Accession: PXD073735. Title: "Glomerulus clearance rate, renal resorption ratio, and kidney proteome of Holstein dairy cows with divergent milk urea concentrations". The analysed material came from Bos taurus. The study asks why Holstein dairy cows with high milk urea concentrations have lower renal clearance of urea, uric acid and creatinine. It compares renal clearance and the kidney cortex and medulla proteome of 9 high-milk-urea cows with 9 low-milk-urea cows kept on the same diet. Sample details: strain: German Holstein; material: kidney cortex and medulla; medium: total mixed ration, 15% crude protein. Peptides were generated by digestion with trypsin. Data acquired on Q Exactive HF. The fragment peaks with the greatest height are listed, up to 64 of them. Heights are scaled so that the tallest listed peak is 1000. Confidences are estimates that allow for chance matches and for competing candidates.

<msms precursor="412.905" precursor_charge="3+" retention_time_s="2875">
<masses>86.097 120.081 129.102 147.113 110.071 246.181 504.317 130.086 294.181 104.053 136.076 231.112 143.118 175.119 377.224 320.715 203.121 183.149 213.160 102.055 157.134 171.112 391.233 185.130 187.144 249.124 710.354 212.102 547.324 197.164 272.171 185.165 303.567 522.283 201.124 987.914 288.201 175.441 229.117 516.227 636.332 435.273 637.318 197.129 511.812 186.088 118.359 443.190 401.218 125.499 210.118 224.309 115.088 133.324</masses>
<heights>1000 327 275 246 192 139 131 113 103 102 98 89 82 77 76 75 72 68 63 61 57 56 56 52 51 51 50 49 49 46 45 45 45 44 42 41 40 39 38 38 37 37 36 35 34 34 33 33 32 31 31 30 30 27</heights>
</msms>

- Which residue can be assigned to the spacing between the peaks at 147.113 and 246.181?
  The peaks are 99.068 apart, matching valine (V) with residue mass 99.068.

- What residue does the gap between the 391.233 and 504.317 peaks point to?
  With a residue mass of 113.084, leucine or isoleucine (L/I) matches the gap of 113.084.

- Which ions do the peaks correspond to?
  147.113 y1 | 246.181 y2 | 636.332 y5 | 391.233 b3 | 504.317 b4 | 129.102 y1-H2O | 130.086 y1-NH3 | 185.165 internal VL-CO | 201.124 internal EV-CO | 212.102 internal PN | 213.160 internal VL | 229.117 internal EV | 86.097 L/I immonium | 102.055 E immonium | 120.081 F immonium | 136.076 Y immonium

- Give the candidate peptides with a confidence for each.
  KYVLPNFEVK
Estimated confidence: almost certain, 99%

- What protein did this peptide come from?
  Complement C4 (C4, P01030), residues 234 to 243; the same sequence is also encoded elsewhere (other genes: 1).

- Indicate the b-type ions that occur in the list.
  b3 and b4.